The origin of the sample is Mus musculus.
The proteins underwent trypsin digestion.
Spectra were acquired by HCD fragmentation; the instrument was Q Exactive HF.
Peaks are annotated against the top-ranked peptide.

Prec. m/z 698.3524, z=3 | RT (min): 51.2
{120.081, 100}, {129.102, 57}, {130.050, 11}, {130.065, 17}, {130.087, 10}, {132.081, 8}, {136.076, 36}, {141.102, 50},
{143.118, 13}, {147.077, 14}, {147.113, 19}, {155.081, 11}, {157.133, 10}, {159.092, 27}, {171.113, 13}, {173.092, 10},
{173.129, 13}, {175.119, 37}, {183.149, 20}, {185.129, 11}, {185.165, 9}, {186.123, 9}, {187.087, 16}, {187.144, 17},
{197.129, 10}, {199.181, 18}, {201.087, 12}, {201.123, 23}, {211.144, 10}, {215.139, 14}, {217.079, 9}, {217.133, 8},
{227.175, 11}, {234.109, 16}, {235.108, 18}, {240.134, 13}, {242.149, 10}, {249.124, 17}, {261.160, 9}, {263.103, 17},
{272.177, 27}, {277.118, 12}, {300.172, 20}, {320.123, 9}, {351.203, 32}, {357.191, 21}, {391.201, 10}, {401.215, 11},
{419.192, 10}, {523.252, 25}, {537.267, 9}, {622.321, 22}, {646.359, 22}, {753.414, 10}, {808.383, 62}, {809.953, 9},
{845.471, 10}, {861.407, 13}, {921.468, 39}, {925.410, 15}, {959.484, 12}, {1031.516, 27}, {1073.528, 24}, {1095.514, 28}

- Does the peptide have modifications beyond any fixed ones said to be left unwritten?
  None to report.

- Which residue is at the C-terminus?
  K, lysine.

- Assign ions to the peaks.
  147.113 [y1+ +K]; 351.203 [y3+ +GF]; 523.252 [y5+ +GD]; 622.321 [y6+ +V]; 808.383 [y8+ +GE]; 921.468 [y9+ +L]; 263.103 [b2+ +FD]; 320.123 [b3+ +G]; 419.192 [b4+ +V]; 646.359 [b6+ +KV]; 959.484 [b9+ +PSE]; 1073.528 [b10+ +N]; 537.267 [b10++]; 129.102 [y1-H2O+]; 130.087 [y1-NH3+]; 235.108 [a2+]; 391.201 [a4+]; 120.081 [immonium F]

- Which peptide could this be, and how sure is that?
  FDGVKVPSENVLGEVGDGFK, good, 90%

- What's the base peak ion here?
  Identity of m/z 120.081: immonium F - the immonium ion of phenylalanine.

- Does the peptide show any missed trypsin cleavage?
  It contains 1, located after K5.